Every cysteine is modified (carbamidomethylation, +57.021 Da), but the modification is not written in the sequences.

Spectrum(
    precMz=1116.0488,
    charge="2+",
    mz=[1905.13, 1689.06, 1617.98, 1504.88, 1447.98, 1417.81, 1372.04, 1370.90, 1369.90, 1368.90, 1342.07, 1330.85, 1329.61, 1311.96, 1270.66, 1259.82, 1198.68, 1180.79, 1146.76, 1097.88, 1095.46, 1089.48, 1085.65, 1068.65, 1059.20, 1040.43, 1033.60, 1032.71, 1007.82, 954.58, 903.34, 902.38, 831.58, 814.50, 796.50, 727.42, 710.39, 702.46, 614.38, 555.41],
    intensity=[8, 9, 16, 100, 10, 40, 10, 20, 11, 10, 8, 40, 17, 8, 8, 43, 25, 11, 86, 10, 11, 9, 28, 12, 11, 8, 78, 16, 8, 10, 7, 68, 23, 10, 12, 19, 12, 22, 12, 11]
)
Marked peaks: y4 (555.41), b6 (614.38), y5 (702.46), b7-17 (710.39), b7 (727.42), b8-18 (796.50), b8 (814.50), y6 (831.58), y7 or y16(2+) (902.38), b10-18 (954.58), y8 (1033.60), y19(2+) (1059.20), b11-17 (1068.65), b11 (1085.65), y9 (1146.76), b12-18 (1180.79), b12 (1198.68), y10 (1259.82), b13 (1329.61), y11 (1330.85), y12 (1417.81), y13 (1504.88), y14 (1617.98), y15 (1689.06), y17 (1905.13)
Proposed peptide: NPDTDAISSAIIMAEFEQLR(+10)
Match confidence: 99%
PTMs: a heavy SILAC label on R20; Formula: C89[13C]6H153N21[15N]4O34S; Calculated monoisotopic mass: 2230.0815 Da; Error: +0.7 ppm; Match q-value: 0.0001; Taxon: Staphylococcus aureus; Precursor neutral mass: 2230.083 Da

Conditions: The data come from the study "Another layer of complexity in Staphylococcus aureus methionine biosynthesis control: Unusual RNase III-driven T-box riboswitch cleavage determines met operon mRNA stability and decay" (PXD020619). Sample from Staphylococcus aureus subsp. aureus str. Newman. Conditions of this sample: strain: Newman; material: cells; medium: chemically defined medium without methionine; treatment: methionine addition after methionine deprivation; dose: 10 mM methionine. Protein digestion was performed with trypsin. Fragment m/z values are accurate only to about 0.5.